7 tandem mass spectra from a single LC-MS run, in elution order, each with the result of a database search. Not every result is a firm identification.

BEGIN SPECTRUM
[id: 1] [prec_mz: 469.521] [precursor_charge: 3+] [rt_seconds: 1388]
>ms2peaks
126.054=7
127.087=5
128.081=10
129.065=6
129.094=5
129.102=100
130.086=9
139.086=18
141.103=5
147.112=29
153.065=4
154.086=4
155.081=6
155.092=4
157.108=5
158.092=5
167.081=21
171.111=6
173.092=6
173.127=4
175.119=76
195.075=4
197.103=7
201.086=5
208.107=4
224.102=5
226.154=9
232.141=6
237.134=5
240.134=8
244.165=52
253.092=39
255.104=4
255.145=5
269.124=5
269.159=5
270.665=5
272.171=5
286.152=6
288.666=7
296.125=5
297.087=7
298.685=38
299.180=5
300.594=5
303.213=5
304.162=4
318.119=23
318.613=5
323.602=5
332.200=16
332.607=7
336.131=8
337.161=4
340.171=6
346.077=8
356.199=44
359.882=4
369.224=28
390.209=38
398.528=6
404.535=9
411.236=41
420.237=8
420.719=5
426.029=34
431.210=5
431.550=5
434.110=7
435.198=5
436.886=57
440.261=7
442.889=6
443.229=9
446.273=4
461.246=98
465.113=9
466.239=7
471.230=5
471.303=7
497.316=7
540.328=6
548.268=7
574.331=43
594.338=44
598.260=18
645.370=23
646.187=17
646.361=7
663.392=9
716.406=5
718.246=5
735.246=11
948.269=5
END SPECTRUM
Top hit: HDT(ph)PDPS(ph)PPRK
Probability: 0.90
Identified fragments:
mz,ion
129.102,y1-H2O
130.086,y1-NH3
147.112,y1
253.092,b2
303.213,y2
323.602,b5++
332.200,y6-H3PO4++
336.131,b3-H3PO4
434.110,b3
497.316,y4
646.187,b5
663.392,y6-H3PO4

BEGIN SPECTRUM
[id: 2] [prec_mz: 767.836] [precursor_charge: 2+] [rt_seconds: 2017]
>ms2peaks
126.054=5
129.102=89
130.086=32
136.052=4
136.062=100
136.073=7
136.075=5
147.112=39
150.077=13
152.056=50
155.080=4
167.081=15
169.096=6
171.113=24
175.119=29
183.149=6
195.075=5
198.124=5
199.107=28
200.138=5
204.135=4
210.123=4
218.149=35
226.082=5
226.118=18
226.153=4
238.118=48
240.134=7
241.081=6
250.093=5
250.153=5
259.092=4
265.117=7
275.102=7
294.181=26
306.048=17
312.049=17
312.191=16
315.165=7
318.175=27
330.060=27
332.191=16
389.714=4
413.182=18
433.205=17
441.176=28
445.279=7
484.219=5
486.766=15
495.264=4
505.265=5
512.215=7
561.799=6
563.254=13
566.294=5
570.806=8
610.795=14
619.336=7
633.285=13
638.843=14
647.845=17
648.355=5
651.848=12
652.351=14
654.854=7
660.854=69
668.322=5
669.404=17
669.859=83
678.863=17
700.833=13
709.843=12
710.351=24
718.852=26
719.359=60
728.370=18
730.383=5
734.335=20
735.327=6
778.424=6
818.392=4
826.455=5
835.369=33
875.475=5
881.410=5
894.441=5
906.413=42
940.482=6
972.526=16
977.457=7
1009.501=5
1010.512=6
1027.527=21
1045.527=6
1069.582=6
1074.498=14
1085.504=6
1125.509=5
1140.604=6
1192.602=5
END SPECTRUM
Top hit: TPLS(ph)NS(ph)RSSLNAK
Probability: 0.55
Other possibilities: TPLSNS(ph)RS(ph)SLNAK, 0.10; TPLS(ph)NSRS(ph)SLNAK, 0.10; TPLSNS(ph)RSS(ph)LNAK, 0.10; another sequence or form, 0.15
The site of the modification is ambiguous.
Identified fragments for the leading candidate:
mz,ion
129.102,y1-H2O
130.086,y1-NH3
147.112,y1
171.113,a2
199.107,b2
200.138,y2-H2O
218.149,y2
294.181,b3-H2O
312.191,b3
315.165,y3-NH3
332.191,y3
445.279,y4
563.254,y10-H3PO4++
619.336,y6
668.322,y12-H3PO4++
718.852,p-H3PO4++
1125.509,y10-H3PO4

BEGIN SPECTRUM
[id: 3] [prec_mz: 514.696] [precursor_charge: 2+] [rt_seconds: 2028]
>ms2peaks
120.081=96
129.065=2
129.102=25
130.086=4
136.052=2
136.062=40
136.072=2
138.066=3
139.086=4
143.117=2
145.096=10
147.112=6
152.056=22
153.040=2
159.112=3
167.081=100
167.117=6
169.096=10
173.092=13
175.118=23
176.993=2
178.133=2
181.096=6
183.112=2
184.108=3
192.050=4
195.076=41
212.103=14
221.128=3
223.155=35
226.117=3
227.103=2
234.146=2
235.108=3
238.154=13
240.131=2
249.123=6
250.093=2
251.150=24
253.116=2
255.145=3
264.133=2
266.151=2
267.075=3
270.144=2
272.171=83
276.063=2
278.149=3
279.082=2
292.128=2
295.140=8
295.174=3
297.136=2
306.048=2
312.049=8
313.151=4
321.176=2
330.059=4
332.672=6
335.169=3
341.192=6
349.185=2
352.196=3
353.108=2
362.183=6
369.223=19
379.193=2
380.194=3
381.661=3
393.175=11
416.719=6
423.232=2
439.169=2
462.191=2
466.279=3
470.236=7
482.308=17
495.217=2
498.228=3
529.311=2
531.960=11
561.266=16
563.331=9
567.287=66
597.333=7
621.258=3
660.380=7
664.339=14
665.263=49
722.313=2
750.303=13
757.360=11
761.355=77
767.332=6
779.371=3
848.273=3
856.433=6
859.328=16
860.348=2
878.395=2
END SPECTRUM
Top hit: VS(ph)PPES(ph)PR
Probability: 0.99
Identified fragments:
mz,ion
169.096,b2-H3PO4
175.118,y1
255.145,y2-NH3
266.151,b3-H3PO4
267.075,b2
272.171,y2
332.672,y6-H3PO4++
341.192,y3-H3PO4
381.661,y6++
439.169,y3
470.236,y4-H3PO4
567.287,y5-H3PO4
664.339,y6-H3PO4
665.263,y5

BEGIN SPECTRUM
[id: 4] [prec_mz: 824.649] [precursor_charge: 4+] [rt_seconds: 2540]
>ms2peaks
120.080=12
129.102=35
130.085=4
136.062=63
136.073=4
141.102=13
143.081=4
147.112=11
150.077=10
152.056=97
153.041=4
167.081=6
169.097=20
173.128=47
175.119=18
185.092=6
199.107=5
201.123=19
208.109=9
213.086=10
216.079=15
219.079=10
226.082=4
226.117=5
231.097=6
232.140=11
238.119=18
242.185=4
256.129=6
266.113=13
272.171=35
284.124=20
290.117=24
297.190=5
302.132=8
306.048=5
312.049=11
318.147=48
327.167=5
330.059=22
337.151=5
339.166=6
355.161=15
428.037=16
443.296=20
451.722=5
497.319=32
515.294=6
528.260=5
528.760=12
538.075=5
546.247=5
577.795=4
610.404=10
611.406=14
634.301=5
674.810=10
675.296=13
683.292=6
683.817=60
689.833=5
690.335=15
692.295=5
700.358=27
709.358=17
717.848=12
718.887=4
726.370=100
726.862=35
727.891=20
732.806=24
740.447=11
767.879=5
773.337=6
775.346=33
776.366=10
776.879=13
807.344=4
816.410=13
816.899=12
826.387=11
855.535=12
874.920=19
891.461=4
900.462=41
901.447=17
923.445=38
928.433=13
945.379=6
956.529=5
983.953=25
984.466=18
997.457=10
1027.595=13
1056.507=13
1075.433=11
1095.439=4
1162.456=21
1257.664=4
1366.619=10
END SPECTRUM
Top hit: TPSS(ph)PSKSPASFEIPASTTEADGDGLNKPAKK
Probability: 0.40
Other possibilities: TPSSPSKS(ph)PASFEIPASTTEADGDGLNKPAKK, 0.20; TPS(ph)SPSKSPASFEIPASTTEADGDGLNKPAKK, 0.15; T(ph)PSSPSKSPASFEIPASTTEADGDGLNKPAKK, 0.05; another sequence or form, 0.20
The site of the modification is ambiguous.
Identified fragments for the leading candidate:
mz,ion
120.080,imm(F)
129.102,y1-H2O
130.085,y1-NH3
147.112,y1
199.107,b2
355.161,b4-H3PO4
443.296,y4
683.292,b13-H2O++
692.295,b13++
816.410,y16++
855.535,y8
891.461,y18-H2O++
900.462,y18++
1027.595,y10

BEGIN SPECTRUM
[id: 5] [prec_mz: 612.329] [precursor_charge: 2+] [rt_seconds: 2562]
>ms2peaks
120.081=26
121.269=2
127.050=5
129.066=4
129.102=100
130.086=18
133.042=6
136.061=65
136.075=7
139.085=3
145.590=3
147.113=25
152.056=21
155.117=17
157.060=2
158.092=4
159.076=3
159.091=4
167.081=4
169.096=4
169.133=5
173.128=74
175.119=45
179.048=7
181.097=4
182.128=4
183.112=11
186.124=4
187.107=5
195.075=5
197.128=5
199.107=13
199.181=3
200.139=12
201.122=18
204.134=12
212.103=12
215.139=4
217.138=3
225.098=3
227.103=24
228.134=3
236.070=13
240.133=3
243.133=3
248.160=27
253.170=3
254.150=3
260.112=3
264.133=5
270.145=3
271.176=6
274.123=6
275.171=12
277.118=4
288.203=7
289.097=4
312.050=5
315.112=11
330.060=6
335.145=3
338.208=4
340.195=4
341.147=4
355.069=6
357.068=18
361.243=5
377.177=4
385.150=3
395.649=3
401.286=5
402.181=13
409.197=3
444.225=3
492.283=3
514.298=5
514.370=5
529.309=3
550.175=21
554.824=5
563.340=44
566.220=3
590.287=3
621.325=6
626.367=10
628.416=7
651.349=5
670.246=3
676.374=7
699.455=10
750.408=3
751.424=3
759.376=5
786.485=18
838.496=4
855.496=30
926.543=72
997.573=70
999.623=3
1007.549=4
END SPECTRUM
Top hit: KAAS(ph)SANLLLR
Probability: 0.98
Identified fragments:
mz,ion
158.092,y1-NH3
175.119,y1
182.128,b2-H2O
183.112,b2-NH3
200.139,b2
254.150,b3-NH3
271.176,b3
288.203,y2
340.195,b4-H3PO4
401.286,y3
514.370,y4
563.340,p-H3PO4++
628.416,y5
699.455,y6
786.485,y7
855.496,y8-H3PO4
926.543,y9-H3PO4
997.573,y10-H3PO4

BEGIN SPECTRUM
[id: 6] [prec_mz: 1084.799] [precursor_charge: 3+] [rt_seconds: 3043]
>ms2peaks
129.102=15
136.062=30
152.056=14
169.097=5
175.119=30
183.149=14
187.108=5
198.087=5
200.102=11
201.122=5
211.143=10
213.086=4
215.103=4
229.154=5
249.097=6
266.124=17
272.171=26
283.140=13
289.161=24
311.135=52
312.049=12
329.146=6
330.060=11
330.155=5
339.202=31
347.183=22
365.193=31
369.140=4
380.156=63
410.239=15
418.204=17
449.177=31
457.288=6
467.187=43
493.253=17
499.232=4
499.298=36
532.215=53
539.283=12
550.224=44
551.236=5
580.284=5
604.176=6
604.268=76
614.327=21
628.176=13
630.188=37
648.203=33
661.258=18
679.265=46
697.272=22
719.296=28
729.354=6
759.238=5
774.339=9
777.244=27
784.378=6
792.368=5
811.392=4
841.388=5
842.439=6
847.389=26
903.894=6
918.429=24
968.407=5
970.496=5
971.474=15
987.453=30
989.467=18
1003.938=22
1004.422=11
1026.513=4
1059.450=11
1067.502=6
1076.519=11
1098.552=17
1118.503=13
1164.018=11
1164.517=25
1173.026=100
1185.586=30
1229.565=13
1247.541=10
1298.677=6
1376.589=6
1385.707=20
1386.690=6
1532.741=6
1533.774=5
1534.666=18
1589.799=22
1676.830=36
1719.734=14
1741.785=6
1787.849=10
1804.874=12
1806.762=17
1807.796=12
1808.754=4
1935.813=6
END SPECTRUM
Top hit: (pyro)-QAQS(ph)STEIPLQAESGQGTEEEAAKDGEENR
Probability: 0.85
Other possibilities: (pyro)-QAQSS(ph)TEIPLQAESGQGTEEEAAKDGEENR, 0.15
The site of the modification is ambiguous.
Identified fragments for the leading candidate:
mz,ion
175.119,y1
183.149,IP-CO internal
200.102,AQ internal
211.143,IP internal
283.140,a3
289.161,y2
311.135,b3
329.146,QAE internal
339.202,PLQ internal
380.156,b4-H3PO4
410.239,PLQA internal
418.204,y3
467.187,b5-H3PO4
539.283,PLQAE internal
551.236,y10-NH3++
604.268,y5
648.203,b6-H2O
697.272,b7-H3PO4
719.296,y6
777.244,b7-H2O
847.389,y7
903.894,y17++
918.429,y8
968.407,y18++
989.467,y9
1003.938,y19++
1059.450,y20-NH3++
1118.503,y10
1164.018,y22-H2O++
1164.517,y22-NH3++
1173.026,y22++
1229.565,y23++
1247.541,y11
1376.589,y12
1534.666,y14
1719.734,y16
1806.762,y17
1935.813,y18

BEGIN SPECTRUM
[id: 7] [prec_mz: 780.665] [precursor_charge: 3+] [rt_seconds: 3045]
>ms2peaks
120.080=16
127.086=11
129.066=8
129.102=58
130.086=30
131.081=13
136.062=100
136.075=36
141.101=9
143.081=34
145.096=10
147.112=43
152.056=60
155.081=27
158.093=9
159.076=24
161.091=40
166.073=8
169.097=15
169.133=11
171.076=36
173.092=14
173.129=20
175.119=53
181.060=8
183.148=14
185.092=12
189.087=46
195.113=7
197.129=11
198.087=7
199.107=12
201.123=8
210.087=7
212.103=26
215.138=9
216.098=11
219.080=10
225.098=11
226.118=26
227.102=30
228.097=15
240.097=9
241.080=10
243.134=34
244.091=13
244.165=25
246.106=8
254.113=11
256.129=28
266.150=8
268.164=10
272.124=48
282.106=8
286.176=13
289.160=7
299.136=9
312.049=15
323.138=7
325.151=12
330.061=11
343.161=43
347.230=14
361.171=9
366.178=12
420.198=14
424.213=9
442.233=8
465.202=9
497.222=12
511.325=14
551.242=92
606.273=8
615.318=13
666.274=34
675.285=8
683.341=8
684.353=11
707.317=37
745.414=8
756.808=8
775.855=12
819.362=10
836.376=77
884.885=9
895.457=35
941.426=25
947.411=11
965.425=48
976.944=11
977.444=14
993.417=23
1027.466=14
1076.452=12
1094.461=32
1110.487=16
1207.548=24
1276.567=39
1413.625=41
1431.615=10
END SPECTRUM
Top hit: TSTAIMSHHS(ph)LEEGLDMMNR
Probability: 0.99
Identified fragments:
mz,ion
145.096,TA-CO internal
155.081,TA-H2O internal
158.093,y1-NH3
161.091,a2
171.076,b2-H2O
173.092,TA internal
175.119,y1
189.087,b2
215.138,LE-CO internal
219.080,MS internal
225.098,SH internal
243.134,LE internal
268.164,TAI-H2O internal
272.124,b3-H2O
286.176,TAI internal
289.160,y2
343.161,b4-H2O
361.171,b4
420.198,y3
551.242,y4
666.274,y5
707.317,y12-H3PO4++
775.855,y13-H3PO4++
836.376,y7
884.885,y15-H3PO4++
941.426,y16-H3PO4++
947.411,y8-H2O
965.425,y8
976.944,y17-H3PO4++
977.444,y17-H3PO4++ iso1
1027.466,y18-H3PO4++
1076.452,y18++
1094.461,y9
1207.548,y10
1276.567,y11-H3PO4
1413.625,y12-H3PO4

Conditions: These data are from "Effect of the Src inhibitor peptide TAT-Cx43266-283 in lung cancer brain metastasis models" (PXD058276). Species of origin: Mus musculus. Lysis in 8 M urea/HEPES with phosphatase inhibitors, reduction with DTT, alkylation with iodoacetamide, immobilized trypsin digestion, AssayMAP Bravo desalting and TiO2 phosphopeptide enrichment; LC-MS/MS on a Q Exactive. Sample details: extract: phosphopeptides (titanium dioxide enrichment). Peptides were generated by digestion with trypsin. Acquisition was done on Q Exactive.